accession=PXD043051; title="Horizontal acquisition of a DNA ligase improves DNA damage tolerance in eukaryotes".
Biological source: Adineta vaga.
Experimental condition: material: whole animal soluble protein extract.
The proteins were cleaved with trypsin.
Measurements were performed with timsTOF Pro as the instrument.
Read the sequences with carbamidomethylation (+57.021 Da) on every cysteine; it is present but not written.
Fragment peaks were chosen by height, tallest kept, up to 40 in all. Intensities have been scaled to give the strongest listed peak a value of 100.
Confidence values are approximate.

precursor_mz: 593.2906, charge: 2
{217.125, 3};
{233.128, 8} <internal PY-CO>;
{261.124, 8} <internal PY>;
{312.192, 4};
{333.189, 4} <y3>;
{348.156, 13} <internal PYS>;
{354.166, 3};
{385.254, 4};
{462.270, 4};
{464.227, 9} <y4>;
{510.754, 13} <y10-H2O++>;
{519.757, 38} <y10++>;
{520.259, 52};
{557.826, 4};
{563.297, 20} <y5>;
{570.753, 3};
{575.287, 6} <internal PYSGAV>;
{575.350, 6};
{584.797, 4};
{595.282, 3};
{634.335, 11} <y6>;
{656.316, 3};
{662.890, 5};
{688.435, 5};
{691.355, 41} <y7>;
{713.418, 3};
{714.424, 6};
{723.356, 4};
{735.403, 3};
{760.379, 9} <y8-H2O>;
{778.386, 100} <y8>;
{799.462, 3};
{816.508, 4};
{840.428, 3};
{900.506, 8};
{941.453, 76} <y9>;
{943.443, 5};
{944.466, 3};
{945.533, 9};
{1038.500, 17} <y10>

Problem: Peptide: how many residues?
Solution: It has 11 residues.

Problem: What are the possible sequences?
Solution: FPYSGAVMSAR, 0.99

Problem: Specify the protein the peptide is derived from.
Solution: DJ-1/PfpI domain-containing protein (EDS130_LOCUS25949, A0A814XJV5, Adineta ricciae), residues 184 to 194; number of other genes with the same peptide: 1.

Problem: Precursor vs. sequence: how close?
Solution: The expected m/z is 593.2897, making the error +1.5 ppm.

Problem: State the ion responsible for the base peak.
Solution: Peak at m/z 778.386, assigned y8: the last 8 residues (SGAVMSAR), charge 1+.